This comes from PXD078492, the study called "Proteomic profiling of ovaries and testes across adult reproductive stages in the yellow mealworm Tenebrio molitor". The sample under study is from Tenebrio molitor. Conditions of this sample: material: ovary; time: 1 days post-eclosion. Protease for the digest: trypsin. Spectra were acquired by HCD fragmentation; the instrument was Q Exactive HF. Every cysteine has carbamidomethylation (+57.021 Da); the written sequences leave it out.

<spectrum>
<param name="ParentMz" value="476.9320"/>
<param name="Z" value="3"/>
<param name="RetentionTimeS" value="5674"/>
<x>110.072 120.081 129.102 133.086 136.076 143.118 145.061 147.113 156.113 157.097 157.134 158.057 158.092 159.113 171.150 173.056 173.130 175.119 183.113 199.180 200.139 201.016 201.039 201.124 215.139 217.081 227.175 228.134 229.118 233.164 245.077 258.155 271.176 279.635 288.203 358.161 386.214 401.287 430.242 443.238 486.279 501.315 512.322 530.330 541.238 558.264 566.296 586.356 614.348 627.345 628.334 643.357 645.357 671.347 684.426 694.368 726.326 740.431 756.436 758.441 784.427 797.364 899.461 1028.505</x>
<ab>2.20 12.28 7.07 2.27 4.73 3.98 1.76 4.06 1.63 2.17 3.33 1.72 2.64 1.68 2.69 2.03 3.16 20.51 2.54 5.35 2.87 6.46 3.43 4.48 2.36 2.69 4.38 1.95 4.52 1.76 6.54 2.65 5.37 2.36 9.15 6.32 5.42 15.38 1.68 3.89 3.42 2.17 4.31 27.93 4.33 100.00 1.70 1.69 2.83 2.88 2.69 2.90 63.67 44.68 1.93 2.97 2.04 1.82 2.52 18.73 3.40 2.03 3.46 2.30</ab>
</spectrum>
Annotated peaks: 558.264 b5 | 645.357 y5 | 671.347 b6 | 530.330 y4 | 175.119 y1 | 758.441 y6 | 401.287 y3 | 288.203 y2 | 245.077 internal DE | 358.161 internal LDE | 386.214 b3 | 271.176 y2-17 | 199.180 internal IL-28 | 229.118 internal DI | 201.124 internal DI-28 | 227.175 internal IL | 541.238 b5-17 | 512.322 y4-18 | 443.238 b4 | 899.461 b8 | 784.427 b7 | 643.357 a6 | 627.345 y5-18 | 217.081 internal DE-28 | 628.334 y5-17 | 258.155 b2 | 158.092 y1-17 | 756.436 a7 | 279.635 b5^2 | 1028.505 b9 | 173.056 internal GD | 740.431 y6-18 | 145.061 internal GD-28
Best hit: RTQGDILDEILR
Estimated probability: 99%
PTMs: none; Explained intensity: 80%; Backbone bonds with an ion: 10 of 11; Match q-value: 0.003; Residues the ladder does not order: R1-T2